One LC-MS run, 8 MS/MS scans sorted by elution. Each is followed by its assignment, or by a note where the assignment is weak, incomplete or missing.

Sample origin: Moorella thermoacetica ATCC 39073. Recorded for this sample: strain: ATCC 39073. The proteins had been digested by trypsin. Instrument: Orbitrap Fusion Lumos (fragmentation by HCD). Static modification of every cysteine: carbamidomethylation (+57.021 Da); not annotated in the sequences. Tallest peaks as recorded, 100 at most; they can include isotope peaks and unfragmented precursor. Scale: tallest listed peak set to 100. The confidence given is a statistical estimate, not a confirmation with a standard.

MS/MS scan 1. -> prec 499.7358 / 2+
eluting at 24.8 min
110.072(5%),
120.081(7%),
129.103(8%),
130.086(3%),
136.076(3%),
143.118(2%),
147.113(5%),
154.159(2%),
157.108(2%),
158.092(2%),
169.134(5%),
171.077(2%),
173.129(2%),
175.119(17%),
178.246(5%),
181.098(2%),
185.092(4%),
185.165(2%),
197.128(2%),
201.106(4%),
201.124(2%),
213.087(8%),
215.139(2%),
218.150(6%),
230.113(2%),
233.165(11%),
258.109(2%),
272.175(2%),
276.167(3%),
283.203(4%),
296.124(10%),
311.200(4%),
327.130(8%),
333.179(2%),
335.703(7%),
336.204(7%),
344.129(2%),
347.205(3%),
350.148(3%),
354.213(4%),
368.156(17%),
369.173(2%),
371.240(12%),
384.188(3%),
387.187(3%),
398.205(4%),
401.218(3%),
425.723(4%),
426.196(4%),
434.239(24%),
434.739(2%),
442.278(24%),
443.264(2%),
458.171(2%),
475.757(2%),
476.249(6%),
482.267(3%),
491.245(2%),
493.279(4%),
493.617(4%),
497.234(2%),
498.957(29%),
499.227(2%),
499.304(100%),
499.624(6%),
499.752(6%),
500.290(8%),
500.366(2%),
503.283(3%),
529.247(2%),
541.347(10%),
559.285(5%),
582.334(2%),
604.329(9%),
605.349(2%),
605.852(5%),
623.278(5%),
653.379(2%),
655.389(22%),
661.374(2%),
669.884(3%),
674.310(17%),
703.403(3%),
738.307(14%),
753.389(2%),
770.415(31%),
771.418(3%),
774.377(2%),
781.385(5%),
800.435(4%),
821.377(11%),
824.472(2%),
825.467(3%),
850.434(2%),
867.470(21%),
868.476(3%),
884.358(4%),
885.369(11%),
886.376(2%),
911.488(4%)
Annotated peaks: 175.12 [y1 +R] | 276.17 [y2 +T] | 347.21 [y3 +A] | 476.25 [y4 +E] | 623.28 [y5 +M[+15.9949]] | 738.31 [y6 +D] | 885.37 [y7 +F] | 157.11 [y1-H2O] | 158.09 [y1-NH3] | 230.11 [y4-NH3++] | 559.29 [y5-CH4SO] | 674.31 [y6-CH4SO] | 821.38 [y7-CH4SO] | 233.17 [a2] | 120.08 [immonium F] | 886.38 [y7 iso1]
Candidate: IFDM[+15.9949]EATR - 0.99
Mass error: +3.2 ppm

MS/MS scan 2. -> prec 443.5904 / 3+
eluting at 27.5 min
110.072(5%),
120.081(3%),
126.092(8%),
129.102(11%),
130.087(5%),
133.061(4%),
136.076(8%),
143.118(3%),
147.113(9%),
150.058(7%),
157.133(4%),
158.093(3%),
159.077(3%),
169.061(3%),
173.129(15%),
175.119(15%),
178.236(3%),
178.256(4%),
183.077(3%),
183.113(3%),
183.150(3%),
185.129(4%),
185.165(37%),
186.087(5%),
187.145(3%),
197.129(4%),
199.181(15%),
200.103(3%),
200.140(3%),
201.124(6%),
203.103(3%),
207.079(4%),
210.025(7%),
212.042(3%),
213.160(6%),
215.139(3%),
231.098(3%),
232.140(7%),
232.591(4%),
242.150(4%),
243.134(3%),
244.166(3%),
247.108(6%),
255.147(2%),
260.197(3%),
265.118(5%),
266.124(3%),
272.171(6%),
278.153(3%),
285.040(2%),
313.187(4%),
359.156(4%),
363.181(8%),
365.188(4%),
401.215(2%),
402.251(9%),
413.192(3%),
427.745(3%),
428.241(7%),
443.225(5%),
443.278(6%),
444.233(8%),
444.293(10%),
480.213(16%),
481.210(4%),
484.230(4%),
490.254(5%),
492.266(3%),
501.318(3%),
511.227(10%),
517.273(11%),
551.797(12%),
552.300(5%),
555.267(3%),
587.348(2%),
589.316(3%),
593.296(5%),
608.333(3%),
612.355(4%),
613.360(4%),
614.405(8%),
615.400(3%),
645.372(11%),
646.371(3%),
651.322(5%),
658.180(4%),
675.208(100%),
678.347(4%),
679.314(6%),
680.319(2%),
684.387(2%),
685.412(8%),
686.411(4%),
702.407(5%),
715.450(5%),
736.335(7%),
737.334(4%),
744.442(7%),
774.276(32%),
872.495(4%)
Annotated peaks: 175.12 [y1 +R] | 402.25 [y3 +NL] | 517.27 [y4 +N[+0.9840]] | 645.37 [y5 +K] | 744.44 [y6 +V] | 872.50 [y7 +Q] | 551.80 [y9++ +TE] | 608.33 [y10++ +I] | 684.39 [b6] | 158.09 [y1-NH3] | 428.24 [y7-NH3++] | 492.27 [y8-H2O++] | 199.18 [a2] | 552.30 [y9++ iso1] | 646.37 [y5 iso1]
Candidate: LITEQVKN[+0.9840]NLR - 0.95
Mass error: +2.6 ppm

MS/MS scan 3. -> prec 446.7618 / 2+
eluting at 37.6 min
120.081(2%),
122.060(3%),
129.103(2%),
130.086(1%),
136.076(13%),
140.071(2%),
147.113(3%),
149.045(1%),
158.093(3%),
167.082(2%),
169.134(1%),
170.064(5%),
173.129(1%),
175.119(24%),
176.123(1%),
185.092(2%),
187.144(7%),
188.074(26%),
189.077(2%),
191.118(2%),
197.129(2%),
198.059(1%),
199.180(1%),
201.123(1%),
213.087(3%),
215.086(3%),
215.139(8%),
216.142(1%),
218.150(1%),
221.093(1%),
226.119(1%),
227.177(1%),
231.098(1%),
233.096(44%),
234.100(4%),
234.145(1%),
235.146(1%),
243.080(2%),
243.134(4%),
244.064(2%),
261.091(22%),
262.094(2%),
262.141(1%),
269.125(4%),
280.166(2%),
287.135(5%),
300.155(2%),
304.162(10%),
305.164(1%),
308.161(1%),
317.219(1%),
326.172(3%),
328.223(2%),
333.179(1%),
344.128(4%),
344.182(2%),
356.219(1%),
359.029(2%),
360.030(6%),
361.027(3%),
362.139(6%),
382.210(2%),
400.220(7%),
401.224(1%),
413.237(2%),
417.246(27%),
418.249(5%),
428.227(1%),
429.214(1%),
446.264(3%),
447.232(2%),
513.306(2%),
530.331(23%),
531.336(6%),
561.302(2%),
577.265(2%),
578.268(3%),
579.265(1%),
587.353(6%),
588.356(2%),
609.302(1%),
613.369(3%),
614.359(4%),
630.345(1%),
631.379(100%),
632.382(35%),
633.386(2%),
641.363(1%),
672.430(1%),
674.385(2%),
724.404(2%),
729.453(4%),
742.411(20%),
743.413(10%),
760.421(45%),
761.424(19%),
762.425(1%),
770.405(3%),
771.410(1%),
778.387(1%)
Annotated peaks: 147.11 [y1 +K] | 218.15 [y2 +A] | 317.22 [y3 +V] | 672.43 [y6 +EIL] | 729.45 [y7 +G] | 221.09 [b2 +YG] | 129.10 [y1-H2O] | 130.09 [y1-NH3] | 201.12 [y2-NH3] | 356.22 [y7-H2O++] | 136.08 [immonium Y]
Candidate: YGEILVAK - 0.55

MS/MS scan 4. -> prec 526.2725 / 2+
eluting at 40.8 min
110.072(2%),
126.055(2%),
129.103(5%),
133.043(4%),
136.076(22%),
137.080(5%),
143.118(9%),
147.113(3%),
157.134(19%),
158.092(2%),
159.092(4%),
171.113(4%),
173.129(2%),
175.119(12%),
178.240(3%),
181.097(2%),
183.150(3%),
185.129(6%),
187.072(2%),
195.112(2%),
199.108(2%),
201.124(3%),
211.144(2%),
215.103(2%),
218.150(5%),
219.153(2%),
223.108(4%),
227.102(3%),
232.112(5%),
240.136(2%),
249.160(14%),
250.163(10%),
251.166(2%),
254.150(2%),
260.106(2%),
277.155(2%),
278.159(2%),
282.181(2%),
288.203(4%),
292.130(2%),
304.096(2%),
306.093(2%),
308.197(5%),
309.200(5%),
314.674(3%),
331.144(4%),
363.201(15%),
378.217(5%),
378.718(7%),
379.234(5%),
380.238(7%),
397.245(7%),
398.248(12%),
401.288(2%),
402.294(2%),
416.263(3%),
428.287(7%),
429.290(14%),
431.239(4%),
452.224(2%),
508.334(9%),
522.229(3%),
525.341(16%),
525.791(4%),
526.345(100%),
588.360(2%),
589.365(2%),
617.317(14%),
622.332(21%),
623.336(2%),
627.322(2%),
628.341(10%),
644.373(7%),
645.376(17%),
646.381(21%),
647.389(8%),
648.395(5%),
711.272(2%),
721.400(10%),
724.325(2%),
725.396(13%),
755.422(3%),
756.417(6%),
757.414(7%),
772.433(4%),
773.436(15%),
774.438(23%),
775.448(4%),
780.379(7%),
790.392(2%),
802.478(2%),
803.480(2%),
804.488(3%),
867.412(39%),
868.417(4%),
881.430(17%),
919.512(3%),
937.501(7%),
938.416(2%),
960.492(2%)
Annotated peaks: 175.12 [y1 +R] | 452.22 [y3 +NY] | 622.33 [y5 +GL] | 721.40 [y6 +V] | 881.43 [y7 +C] | 171.11 [b2 +AV] | 331.14 [b3 +C] | 158.09 [y1-NH3] | 143.12 [a2] | 133.04 [immonium C(cam)] | 136.08 [immonium Y] | 137.08 [immonium Y iso1] | 623.34 [y5 iso1]
Candidate: AVCVGLNYR - 0.99
Mass error: +2.3 ppm

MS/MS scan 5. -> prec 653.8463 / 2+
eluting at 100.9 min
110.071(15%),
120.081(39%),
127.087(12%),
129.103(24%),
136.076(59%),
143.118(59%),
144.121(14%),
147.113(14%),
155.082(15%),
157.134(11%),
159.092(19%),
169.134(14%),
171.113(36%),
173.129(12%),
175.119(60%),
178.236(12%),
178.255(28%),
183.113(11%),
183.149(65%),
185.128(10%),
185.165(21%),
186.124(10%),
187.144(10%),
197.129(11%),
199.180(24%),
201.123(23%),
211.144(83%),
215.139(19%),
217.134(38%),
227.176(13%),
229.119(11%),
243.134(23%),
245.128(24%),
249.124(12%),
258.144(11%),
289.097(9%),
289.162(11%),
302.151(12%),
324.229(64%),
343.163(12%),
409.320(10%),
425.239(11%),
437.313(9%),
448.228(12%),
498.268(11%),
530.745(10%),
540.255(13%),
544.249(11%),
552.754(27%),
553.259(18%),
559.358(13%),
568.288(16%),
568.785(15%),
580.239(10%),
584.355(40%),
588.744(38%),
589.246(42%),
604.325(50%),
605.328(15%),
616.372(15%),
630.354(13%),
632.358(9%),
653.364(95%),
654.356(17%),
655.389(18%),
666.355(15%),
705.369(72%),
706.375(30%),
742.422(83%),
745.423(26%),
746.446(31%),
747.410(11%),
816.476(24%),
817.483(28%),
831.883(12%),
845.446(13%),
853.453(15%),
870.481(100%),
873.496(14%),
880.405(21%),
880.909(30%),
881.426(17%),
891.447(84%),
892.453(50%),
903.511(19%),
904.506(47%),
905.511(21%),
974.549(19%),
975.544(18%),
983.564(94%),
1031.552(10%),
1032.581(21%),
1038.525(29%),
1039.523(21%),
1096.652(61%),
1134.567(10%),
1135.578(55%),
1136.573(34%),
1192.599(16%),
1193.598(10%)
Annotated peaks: 175.12 [y1 +R] | 448.23 [y3 +WS] | 604.33 [y5 +GV] | 705.37 [y6 +T] | 891.45 [y7 +W] | 1038.53 [y8 +F] | 1135.58 [y9 +P] | 568.29 [y9++] | 1192.60 [y10 +G] | 171.11 [b2 +IG] | 245.13 [y2-NH3] | 143.12 [a2] | 258.14 [TGV internal] | 302.15 [GPF internal] | 120.08 [immonium F] | 159.09 [immonium W] | 144.12 [a2 iso1] | 568.79 [y9++ iso1] | 605.33 [y5 iso1] | 706.38 [y6 iso1] | 892.45 [y7 iso1] | 1039.52 [y8 iso1] | 1136.57 [y9 iso1] | 1193.60 [y10 iso1]
Candidate: IGPFWTGVWSR at M+1 - 0.99

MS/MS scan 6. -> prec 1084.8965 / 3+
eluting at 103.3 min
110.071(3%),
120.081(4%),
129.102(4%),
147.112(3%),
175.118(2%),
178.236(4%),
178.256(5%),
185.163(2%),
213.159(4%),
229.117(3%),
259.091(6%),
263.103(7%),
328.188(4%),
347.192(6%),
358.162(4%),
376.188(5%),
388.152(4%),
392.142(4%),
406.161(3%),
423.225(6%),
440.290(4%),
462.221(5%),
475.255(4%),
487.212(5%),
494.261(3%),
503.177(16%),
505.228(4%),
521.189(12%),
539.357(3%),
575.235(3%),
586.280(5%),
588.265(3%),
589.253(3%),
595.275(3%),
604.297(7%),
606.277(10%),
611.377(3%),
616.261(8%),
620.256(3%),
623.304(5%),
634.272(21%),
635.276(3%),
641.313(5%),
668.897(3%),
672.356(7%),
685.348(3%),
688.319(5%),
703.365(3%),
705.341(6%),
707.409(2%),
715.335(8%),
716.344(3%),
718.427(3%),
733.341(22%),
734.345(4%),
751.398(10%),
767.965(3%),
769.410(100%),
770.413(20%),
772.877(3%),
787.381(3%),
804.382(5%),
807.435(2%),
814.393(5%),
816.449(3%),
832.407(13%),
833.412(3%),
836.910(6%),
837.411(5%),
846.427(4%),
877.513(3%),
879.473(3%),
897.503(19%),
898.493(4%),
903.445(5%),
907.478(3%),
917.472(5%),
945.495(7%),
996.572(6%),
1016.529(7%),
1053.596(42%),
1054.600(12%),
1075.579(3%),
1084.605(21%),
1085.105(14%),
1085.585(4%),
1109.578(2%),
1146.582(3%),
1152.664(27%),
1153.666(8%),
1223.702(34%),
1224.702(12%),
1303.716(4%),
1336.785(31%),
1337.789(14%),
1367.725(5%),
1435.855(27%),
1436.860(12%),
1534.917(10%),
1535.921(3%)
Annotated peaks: 147.11 [y1 +K] | 1367.73 [y13] | 213.16 [b2 +VL] | 1146.58 [b10] | 772.88 [b13++ +HFN] | 836.91 [b14++ +Q] | 129.10 [y1-H2O] | 185.16 [a2] | 110.07 [immonium H] | 120.08 [immonium F] | 837.41 [b14++ iso1]
Candidate: VLMFSHGFNIHFNQIVPPADVDVIM[+15.9949]VAPK at M+1 - 0.30

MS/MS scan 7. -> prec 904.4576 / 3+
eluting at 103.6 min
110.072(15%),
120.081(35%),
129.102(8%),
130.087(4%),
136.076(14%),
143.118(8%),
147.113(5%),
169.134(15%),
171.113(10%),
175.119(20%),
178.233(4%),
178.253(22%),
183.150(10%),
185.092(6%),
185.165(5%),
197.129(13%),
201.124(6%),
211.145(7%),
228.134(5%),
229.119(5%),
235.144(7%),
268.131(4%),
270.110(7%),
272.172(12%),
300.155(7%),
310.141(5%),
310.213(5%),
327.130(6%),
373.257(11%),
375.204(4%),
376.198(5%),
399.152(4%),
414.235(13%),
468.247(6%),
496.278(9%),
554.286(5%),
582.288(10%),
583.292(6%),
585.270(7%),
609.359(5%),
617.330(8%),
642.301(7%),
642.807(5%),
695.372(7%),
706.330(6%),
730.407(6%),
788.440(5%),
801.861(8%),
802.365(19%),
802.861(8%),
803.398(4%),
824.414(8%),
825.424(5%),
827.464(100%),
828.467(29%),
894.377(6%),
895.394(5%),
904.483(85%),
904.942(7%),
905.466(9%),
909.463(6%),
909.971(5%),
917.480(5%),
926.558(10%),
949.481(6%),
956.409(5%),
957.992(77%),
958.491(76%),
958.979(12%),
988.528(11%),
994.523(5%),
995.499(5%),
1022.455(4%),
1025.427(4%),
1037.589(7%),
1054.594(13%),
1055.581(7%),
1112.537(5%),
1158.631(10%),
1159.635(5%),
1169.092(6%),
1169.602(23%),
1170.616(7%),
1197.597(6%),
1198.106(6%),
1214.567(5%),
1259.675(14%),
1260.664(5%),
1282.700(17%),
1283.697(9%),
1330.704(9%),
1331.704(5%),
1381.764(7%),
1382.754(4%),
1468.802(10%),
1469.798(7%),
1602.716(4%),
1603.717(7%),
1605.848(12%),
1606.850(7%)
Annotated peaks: 175.12 [y1 +R] | 373.26 [y3 +VV] | 617.33 [y5 +ED] | 730.41 [y6 +I] | 827.46 [y7 +P] | 414.24 [y7++] | 1054.59 [y9 +QV] | 1169.60 [y10 +D] | 1282.70 [y11 +L] | 1381.76 [y12 +V] | 1468.80 [y13 +S] | 1605.85 [y14 +H] | 1169.09 [y21++] | 1197.60 [y22++ +G] | 171.11 [b2 +IG] | 375.20 [b4 +FG] | 1112.54 [b21++] | 300.16 [y5-H2O++] | 706.33 [b14-H2O++] | 143.12 [a2] | 270.11 [PGD internal] | 310.21 [VPI internal] | 327.13 [GPGD internal] | 399.15 [PGDE internal] | 554.29 [PIEDV internal] | 110.07 [immonium H] | 120.08 [immonium F] | 136.08 [immonium Y] | 828.47 [y7 iso1] | 1170.62 [y10 iso1] | 1198.11 [y22++ iso1] | 1283.70 [y11 iso1] | 1469.80 [y13 iso1] | 1606.85 [y14 iso1]
Candidate: IGFGPGDEVYAHSVLDQVPIEDVVR - 0.99
Mass error: -3.4 ppm

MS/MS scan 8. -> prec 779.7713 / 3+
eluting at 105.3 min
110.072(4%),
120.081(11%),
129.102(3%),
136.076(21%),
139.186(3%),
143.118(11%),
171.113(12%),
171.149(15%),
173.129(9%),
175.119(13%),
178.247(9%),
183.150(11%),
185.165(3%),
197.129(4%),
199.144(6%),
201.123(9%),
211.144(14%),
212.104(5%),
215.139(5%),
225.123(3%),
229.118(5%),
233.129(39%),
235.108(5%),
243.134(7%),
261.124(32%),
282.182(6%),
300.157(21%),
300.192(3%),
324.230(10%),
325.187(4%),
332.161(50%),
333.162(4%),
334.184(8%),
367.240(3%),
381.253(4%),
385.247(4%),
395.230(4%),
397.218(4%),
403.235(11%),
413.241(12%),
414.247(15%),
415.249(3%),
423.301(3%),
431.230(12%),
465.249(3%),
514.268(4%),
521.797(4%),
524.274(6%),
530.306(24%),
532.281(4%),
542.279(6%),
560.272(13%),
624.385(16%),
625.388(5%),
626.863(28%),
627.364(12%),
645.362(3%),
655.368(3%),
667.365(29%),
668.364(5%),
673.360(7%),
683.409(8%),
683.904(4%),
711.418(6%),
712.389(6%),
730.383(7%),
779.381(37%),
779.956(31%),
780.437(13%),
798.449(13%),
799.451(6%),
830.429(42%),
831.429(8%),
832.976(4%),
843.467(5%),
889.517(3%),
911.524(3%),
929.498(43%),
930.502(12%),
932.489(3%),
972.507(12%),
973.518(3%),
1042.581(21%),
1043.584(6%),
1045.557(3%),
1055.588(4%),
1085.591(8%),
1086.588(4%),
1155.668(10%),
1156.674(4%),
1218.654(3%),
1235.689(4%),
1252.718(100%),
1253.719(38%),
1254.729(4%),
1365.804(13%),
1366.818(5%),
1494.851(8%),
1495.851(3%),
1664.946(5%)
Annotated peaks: 175.12 [y1 +R] | 530.31 [y5] | 667.37 [y6 +H] | 334.18 [y6++] | 830.43 [y7 +Y] | 929.50 [y8 +V] | 465.25 [y8++] | 1042.58 [y9 +I] | 521.80 [y9++] | 1155.67 [y10 +L] | 1252.72 [y11 +P] | 626.86 [y11++] | 1365.80 [y12 +L] | 683.41 [y12++] | 1494.85 [y13 +E] | 1664.95 [y15 +GL] | 832.98 [y15++] | 889.52 [y16++ +L] | 261.12 [b2 +PY] | 332.16 [b3 +A] | 431.23 [b4 +V] | 560.27 [b5 +E] | 673.36 [b6 +L] | 730.38 [b7 +G] | 843.47 [b8 +L] | 972.51 [b9 +E] | 1085.59 [b10 +L] | 1235.69 [y11-NH3] | 233.13 [a2] | 403.24 [a4] | 532.28 [a5] | 645.36 [a6] | 143.12 [AV-CO internal] | 171.11 [AV internal] | 183.15 [LP-CO internal] | 201.12 [VE-CO internal] | 211.14 [LP internal] | 215.14 [EL-CO internal] | 225.12 [EL-H2O internal] | 229.12 [VE internal] | 235.11 [YA internal] | 243.13 [EL internal] | 300.16 [AVE internal] | 324.23 [LPL internal] | 413.24 [AVEL internal] | 423.30 [PLIV internal] | 110.07 [immonium H] | 136.08 [immonium Y] | 333.16 [b3 iso1] | 627.36 [y11++ iso1] | 668.36 [y6 iso1] | 831.43 [y7 iso1] | 930.50 [y8 iso1] | 973.52 [b9 iso1] | 1043.58 [y9 iso1] | 1086.59 [b10 iso1] | 1156.67 [y10 iso1] | 1253.72 [y11 iso1] | 1254.73 [y11 iso2] | 1366.82 [y12 iso1] | 1495.85 [y13 iso1]
Candidate: PYAVELGLELPLIVYHGAQVR - 0.99
Mass error: +1.2 ppm